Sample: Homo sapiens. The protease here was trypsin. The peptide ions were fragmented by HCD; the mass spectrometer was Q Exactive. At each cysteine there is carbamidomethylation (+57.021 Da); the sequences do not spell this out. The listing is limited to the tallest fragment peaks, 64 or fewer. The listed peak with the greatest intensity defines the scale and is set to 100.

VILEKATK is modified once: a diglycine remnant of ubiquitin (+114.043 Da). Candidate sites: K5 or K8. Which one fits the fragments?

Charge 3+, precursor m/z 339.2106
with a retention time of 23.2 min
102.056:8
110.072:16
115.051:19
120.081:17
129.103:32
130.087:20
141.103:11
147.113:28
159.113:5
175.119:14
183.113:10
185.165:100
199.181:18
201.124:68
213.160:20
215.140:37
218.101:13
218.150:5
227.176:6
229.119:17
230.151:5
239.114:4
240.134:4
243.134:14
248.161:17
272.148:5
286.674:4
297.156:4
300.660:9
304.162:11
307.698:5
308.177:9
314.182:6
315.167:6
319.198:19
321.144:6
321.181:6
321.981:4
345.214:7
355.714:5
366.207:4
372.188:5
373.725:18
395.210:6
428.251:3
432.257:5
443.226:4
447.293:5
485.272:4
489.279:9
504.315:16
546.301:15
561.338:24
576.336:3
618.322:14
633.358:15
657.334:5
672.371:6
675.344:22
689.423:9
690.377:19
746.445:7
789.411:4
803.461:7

Site assignment: K5 (VILEK[GG]ATK). The ion evidence from y1 at 147.113 and y2 at 248.161 matches a modified K5 and not a modification on K8.

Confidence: very strong, 99%
Peak identities: 147.113 y1, 248.161 y2, 319.198 y3, 561.338 y4, 690.377 y5, 803.461 y6, 213.160 b2, 129.103 y1-18, 130.087 y1-17, 230.151 y2-18, 672.371 y5-18, 185.165 a2, 443.226 internal EK[GG]A, 485.272 internal LEK[GG], 102.056 immonium E